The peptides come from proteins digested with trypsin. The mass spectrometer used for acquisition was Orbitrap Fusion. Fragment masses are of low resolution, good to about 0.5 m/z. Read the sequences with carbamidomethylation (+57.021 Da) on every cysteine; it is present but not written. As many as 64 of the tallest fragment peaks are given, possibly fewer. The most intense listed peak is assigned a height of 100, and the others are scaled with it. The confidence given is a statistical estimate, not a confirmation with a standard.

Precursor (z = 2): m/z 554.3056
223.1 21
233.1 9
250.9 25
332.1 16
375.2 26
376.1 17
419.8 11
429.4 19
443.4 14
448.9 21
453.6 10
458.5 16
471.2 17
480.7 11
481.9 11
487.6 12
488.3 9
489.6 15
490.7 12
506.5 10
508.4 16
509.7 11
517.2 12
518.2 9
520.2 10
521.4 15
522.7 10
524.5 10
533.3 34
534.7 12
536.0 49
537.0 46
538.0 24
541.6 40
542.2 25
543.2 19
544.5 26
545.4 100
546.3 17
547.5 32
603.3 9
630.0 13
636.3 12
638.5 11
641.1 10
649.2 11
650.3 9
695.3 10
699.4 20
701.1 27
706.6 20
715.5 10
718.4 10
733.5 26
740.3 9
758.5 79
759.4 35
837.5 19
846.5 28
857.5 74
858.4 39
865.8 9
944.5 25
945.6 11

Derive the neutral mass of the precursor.
1106.597 Da; that is (m/z − 1.00728) times 2.

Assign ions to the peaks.
- 375.2: y3 +LDK
- 488.3: y4 +L
- 758.5: y7 +GNV
- 857.5: y8 +V
- 429.4: y8(2+)
- 944.5: y9 +S
- 846.5: b8
- 233.1: b2-H2O
- 332.1: b3-H2O
- 603.3: b6-NH3
- 223.1: a2
- 545.4: parent-H2O(2+)
- 759.4: y7 iso1
- 858.4: y8 iso1
- 945.6: y9 iso1

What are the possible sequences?
YSVGNVLLDK
Confidence: confident

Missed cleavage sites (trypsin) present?
None present.

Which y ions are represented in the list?
y3, y4, y7, y8 and y9.

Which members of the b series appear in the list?
b8.

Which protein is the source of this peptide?
Uncharacterized protein (KP509_24G020900, A0A8T2RT30), residues 151 to 160.